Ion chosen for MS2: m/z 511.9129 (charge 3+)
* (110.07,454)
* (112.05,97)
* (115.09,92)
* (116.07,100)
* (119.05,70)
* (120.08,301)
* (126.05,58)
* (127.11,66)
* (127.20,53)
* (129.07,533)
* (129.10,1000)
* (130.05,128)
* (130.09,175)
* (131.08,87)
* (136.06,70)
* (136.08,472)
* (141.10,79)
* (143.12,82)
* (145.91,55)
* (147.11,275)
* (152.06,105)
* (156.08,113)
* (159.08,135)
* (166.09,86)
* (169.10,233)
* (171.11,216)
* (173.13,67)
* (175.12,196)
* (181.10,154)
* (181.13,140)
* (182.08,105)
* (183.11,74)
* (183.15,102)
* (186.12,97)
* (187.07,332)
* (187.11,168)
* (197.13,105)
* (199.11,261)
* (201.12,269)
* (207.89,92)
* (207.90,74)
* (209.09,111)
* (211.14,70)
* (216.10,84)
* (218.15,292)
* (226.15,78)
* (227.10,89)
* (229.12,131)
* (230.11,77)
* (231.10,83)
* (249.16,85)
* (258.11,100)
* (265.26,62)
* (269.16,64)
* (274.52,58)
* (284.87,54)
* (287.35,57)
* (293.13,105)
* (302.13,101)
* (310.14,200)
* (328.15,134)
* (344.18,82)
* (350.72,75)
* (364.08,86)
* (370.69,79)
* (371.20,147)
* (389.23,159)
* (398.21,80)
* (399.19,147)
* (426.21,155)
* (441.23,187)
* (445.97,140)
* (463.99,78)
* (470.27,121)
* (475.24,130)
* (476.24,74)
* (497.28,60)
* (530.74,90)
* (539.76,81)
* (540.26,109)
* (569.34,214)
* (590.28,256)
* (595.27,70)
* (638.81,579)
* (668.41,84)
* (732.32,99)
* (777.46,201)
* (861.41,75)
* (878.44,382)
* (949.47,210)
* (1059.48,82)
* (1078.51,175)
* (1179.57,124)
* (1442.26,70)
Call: AGEPTEAPYRDEAK (99%)
Mods: none | Molecular formula: C65H100N18O25 | Monoisotopic mass: 1532.7107 Da | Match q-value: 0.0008 | Measured neutral mass: 1532.717 Da | Residues the ladder does not order: A1-G2, P8-E12
Peak identities: y1-H2O (129.10) | y11++ (638.81) | b2 (129.07) | Imm-Y (136.08) | y7 (878.44) | y2 (218.15) | y1 (147.11) | y2-NH3 (201.12) | y10++ (590.28) | y8 (949.47) | int(EPT-H2O) (310.14) | y1-NH3 (130.09) | y9 (1078.51) | y11+++ (426.21) | int(PTEA) (399.19) | int(EPT) (328.15) | y8++ (475.24) | y10 (1179.57) | int(TEA) (302.13) | b3 (258.11) | y9++ (539.76) | a3 (230.11) | y7-NH3 (861.41)

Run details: The protease here was trypsin. The instrument in this experiment was Q Exactive; ions were fragmented by HCD.